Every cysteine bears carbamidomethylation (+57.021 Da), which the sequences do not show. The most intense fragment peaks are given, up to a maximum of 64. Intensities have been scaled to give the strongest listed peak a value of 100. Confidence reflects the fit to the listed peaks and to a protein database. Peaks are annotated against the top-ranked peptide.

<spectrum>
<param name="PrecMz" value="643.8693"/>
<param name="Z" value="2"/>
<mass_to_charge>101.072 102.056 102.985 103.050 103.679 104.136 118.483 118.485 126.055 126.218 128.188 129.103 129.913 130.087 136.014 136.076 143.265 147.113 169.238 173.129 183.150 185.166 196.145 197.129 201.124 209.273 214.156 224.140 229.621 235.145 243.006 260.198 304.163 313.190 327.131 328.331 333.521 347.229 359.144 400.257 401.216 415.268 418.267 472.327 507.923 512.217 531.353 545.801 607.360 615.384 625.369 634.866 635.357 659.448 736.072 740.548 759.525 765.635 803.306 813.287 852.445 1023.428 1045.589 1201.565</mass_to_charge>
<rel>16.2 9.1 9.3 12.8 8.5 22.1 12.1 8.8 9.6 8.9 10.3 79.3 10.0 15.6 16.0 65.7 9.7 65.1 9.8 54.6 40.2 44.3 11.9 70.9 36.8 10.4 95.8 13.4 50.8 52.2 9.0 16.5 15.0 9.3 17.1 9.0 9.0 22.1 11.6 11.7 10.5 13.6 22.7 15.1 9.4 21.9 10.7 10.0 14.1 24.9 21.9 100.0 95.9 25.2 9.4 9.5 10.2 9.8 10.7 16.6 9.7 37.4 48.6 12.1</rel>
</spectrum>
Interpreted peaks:
a1	101.07
imm(E)	102.06
y1-18	129.10
y1-17	130.09
y1	147.11
a2	214.16
b2-18	224.14
y2	260.20
y3	347.23
y4-18	400.26
y4	418.27
y5	531.35
prec-18^2+	634.87
prec-17^2+	635.36
y6	659.45
b7-17	852.45
y9	1045.59
Top hit: QIEQEKLASLK
Confidence: 99%
Also possible: none
Modified residues: none | Chemical formula: C56H99N15O19 | Calculated monoisotopic mass: 1285.7242 Da | Mass error: -0.1 ppm | Intensity explained: 42% | Protein match: Serine/arginine repetitive matrix protein 1 (Srrm1, Q52KI8) | Residues: 135-145 | Taxon: Mus musculus | Precursor neutral mass: 1285.724 Da

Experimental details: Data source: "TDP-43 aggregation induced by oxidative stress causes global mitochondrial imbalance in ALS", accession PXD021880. Sample: Mus musculus. Digested with trypsin. Acquisition instrument: Q Exactive HF. Fragment peaks have been charge-reduced to 1+ wherever their charge could be determined.